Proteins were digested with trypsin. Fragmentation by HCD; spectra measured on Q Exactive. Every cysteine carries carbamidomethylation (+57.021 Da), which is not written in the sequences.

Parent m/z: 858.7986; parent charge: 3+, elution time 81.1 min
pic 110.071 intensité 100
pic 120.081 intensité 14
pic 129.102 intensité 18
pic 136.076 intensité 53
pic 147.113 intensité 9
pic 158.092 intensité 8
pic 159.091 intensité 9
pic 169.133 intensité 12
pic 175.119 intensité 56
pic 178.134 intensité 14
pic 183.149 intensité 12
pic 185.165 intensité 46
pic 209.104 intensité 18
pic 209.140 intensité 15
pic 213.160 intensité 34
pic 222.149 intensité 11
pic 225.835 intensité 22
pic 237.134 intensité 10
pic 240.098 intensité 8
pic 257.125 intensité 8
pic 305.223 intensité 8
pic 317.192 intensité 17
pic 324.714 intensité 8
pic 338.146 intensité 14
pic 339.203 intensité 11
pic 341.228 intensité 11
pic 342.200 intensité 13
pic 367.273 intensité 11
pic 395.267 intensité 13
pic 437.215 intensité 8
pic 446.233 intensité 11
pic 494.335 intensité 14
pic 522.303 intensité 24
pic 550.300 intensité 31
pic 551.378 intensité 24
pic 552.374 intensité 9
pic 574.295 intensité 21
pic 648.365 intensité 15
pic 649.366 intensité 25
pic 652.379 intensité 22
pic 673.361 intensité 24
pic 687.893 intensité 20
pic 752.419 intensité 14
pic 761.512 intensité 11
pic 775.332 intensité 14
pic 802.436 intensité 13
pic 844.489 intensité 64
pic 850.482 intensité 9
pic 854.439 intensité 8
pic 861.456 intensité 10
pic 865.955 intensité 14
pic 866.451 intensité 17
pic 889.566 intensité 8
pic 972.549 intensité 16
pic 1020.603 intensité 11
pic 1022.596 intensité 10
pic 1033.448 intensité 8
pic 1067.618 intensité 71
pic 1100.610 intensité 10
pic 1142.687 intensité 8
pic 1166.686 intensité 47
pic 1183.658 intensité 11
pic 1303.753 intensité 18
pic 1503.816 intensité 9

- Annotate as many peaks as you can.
  136.076 imm. Y | 158.092 y(1)-NH3 | 175.119 y(1) | 324.714 b(6)^2 | 339.203 int(PIQ) | 341.228 b(3) | 395.267 int(AIPL) | 648.365 y(6) | 761.512 b(7) | 844.489 y(8) | 865.955 b(14)^2 | 866.451 b(14)^2+i | 889.566 b(8) | 972.549 y(9) | 1020.603 b(9) | 1100.610 y(10) | 1183.658 b(10)

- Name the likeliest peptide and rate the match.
  RAIPLPIQMYYQQQPVSTSVVR
Confidence in the match: very strong, 99%

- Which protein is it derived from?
  AT-rich interactive domain-containing protein 2 (ARID2, Q68CP9), residues 602 to 623.

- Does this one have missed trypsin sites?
  missed=1; after R1.